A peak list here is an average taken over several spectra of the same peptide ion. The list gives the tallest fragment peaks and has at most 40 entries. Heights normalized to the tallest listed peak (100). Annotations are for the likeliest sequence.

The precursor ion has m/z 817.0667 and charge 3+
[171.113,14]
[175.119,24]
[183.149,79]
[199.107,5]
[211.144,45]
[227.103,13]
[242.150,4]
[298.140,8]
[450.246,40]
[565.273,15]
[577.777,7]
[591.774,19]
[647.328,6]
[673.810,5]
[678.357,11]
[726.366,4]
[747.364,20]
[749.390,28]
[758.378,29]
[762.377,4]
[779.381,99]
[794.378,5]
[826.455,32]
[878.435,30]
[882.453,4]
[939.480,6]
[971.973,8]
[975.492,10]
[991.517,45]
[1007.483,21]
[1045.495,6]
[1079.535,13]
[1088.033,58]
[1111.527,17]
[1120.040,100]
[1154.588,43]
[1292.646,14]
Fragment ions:
- y1 +R, 175.119
- y3 +FQ, 450.246
- y4 +D, 565.273
- y5 +L, 678.357
- y6 +A, 749.390
- y7 +E, 878.435
- y8 +L, 991.517
- y9 +Y, 1154.588
- y19(2+), 1120.040
- y20(3+) +P, 779.381
- b2 +LP, 211.144
- y19-64(2+), 1088.033
- y19-17(2+), 1111.527
- a2, 183.149
- internal PE-28, 199.107
- internal PE, 227.103
- internal PEA, 298.140
Call: LPPEAN[Deamidated]LM[Oxidation]GFAHYLEALDFQR, probability 90%
Molecular formula: C112H165N27O33S
Calculated monoisotopic mass: 2448.1784 Da
Share of listed intensity explained: 74%
Backbone bonds with an ion: 10 of 20
From protein: Hydrogenase-1 large chain (hyaB, P0ACD8)
Stretches of unproven order: P3-H12, F19-Q20

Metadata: Sample: Escherichia coli. Fragmentation method: HCD.